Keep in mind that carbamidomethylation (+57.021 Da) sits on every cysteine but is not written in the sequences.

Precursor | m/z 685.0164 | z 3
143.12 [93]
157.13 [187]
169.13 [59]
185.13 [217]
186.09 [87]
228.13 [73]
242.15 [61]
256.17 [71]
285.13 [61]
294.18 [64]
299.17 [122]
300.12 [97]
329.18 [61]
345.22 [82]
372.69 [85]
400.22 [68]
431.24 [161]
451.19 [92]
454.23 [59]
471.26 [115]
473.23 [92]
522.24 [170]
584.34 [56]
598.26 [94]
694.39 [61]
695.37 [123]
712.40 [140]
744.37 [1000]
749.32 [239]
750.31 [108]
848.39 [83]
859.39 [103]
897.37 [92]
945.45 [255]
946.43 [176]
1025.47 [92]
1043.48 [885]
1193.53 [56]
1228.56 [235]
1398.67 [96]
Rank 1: IAATNLAGIGQPSDPSEHFK
Conf.: almost certain
Elemental formula: C90H141N25O30
Monoisotopic mass: 2052.0276 Da
Precursor mass error: -0.1 ppm
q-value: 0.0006
Taxon: Mus musculus
Annotated peaks: 157.13 -> a2, 185.13 -> b2, 228.13 -> int. NL, 242.15 -> int. LAG, 256.17 -> b3, 285.13 -> int. HF, 294.18 -> y2, 300.12 -> int. PSD, 329.18 -> int. TNL, 372.69 -> y6(2+), 400.22 -> int. ATNL, 431.24 -> y3, 451.19 -> int. PSEH, 454.23 -> b5-NH3, 471.26 -> b5, 522.24 -> y9(2+), 584.34 -> b6, 598.26 -> int. PSEHF, 694.39 -> b8-H2O, 695.37 -> b8-NH3, 712.40 -> b8, 744.37 -> y6, 859.39 -> y7, 946.43 -> y8, 1025.47 -> y9-H2O, 1043.48 -> y9, 1228.56 -> y11, 1398.67 -> y13
Likely also present: NALVSHLDGTTPVCEDIGR (3+, m/z 685.34): 186.09 -> b2, 299.17 -> b3, 345.22 -> y3, 749.32 -> y6, 848.39 -> y7, 945.45 -> y8

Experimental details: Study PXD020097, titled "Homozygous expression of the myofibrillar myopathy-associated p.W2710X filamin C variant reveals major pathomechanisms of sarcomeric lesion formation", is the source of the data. The sample was prepared from Mus musculus. Proteins were subjected to digestion with trypsin. Measurements were performed with Q Exactive as the instrument.